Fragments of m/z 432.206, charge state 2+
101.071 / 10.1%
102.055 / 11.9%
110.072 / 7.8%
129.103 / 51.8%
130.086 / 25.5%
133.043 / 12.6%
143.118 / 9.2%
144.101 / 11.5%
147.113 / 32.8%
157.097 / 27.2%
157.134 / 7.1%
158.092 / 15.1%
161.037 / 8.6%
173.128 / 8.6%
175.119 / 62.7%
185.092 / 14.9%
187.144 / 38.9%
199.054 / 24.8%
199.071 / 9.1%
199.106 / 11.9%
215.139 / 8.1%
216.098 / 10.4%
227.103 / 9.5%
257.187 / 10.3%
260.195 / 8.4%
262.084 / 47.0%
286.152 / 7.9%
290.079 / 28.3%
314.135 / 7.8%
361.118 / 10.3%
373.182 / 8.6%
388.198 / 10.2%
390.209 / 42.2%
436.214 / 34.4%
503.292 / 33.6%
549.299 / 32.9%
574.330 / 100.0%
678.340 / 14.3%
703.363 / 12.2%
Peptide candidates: {"C[Carbamidomethyl]EALSQR": "99%"}
Modifications: carbamidomethylation on C1
Formula: C33H58N12O13S
Share of listed intensity explained: 49%
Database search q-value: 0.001
From protein: MAP7 domain-containing protein 3 (MAP7D3, Q8IWC1)
Taxon: Homo sapiens
Precursor neutral mass: 862.397 Da
Peak labels: y5 = 574.330, y1 = 175.119, a2 = 262.084, y3 = 390.209, y4 = 503.292, b2 = 290.079, y1-NH3 = 158.092, a1 = 133.043, y6 = 703.363, imm(E) = 102.055, internal SQ = 216.098, b3 = 361.118, imm(Q) = 101.071, y3-NH3 = 373.182, y2-NH3 = 286.152
Probable second peptide in the scan: SPELSSSR (2+, m/z 431.72): b2 = 185.092, b3 = 314.135, y4 = 436.214, y5 = 549.299, y6 = 678.340

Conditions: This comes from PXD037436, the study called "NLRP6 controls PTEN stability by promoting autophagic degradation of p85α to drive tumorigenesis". The specimen is from Homo sapiens. Conditions of this sample: treatment: Flag-p85α plasmid transfection; extract: anti-Flag immunoprecipitation, SDS-PAGE in-gel digest. Protease for the digest: trypsin. These are HCD spectra acquired on Q Exactive.